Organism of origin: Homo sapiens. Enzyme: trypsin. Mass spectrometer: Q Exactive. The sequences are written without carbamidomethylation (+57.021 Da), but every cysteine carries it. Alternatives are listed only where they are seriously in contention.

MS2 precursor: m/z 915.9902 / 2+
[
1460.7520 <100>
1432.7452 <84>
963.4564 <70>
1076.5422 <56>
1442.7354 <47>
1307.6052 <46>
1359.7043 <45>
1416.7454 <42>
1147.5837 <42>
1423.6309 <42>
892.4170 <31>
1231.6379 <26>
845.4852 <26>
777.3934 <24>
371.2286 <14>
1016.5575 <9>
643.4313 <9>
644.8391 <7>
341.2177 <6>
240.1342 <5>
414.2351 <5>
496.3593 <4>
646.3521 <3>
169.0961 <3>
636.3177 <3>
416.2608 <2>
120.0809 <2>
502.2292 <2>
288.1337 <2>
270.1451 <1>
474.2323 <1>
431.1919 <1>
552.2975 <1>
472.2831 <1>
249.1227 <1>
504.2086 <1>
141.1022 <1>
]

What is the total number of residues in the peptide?
The peptide is 18 residues long.

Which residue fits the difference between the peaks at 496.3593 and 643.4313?
Measured gap 147.0720 versus residue mass 147.0684: a match to phenylalanine (F).

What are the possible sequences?
1. RLLLFSDGNSQGATPAAI - 99%

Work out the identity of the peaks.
{"imm F": 120.08, "internal PAA": 240.13, "internal ATP": 270.15, "y4": 371.23, "y5": 472.28, "b4": 496.36, "b10(2+)": 552.30, "b12-17(2+)": 636.32, "b5": 643.43, "b12(2+)": 644.84, "b7": 845.49, "b9": 1016.56, "b11": 1231.64, "b13": 1359.70, "b14-18": 1442.74, "b14": 1460.75}

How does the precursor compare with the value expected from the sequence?
Expected m/z 915.9891; deviation +1.2 ppm.

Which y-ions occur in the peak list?
y4 and y5.